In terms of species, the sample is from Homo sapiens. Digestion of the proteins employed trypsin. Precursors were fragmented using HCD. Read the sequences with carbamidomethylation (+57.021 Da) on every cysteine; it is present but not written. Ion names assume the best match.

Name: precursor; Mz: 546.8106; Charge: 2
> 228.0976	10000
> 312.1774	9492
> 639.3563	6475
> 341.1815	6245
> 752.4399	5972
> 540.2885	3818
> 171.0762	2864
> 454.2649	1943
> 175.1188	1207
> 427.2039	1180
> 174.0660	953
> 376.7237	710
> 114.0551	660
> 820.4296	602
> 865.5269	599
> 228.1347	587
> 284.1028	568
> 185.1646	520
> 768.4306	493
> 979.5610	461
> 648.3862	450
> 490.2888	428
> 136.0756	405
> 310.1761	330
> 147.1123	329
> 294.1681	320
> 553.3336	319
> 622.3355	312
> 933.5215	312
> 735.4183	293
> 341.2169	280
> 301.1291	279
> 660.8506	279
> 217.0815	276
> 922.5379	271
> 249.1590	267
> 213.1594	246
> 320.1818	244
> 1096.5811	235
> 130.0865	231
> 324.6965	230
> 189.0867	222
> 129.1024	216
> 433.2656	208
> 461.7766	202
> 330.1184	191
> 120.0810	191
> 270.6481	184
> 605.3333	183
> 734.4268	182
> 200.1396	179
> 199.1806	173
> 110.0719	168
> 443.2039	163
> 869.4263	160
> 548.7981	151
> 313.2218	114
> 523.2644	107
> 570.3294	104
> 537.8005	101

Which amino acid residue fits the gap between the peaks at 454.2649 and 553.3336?
Gap 99.0687: valine (V), residue mass 99.0684.

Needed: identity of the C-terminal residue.
That is arginine (R).

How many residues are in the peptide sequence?
Number of residues: 10.

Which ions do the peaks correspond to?
y1 +R 175.1188; y2 +H 312.1774; y3 +D 427.2039; y4 +I 540.2885; y5 +V 639.3563; y5^2 320.1818; y6 +L 752.4399; y6^2 376.7237; y7 +L 865.5269; y7^2 433.2656; y8 +G 922.5379; y8^2 461.7766; y9 +G 979.5610; y9^2 490.2888; b1 +(+42.01)-A 114.0551; b2 +G 171.0762; b3 +G 228.0976; b4 +L 341.1815; b5 +L 454.2649; b6 +V 553.3336; y2-H2O 294.1681; y4-NH3 523.2644; y5-NH3 622.3355; y6-H2O 734.4268; y6-NH3 735.4183; precursor-H2O^2 537.8005; internal-LV-CO 185.1646; internal-LV 213.1594; internal-GGL 228.1347; internal-GGLL 341.2169; Imm-H 110.0719

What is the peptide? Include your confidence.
{"(+42.01)-AGGLLVIDHR": "99%"}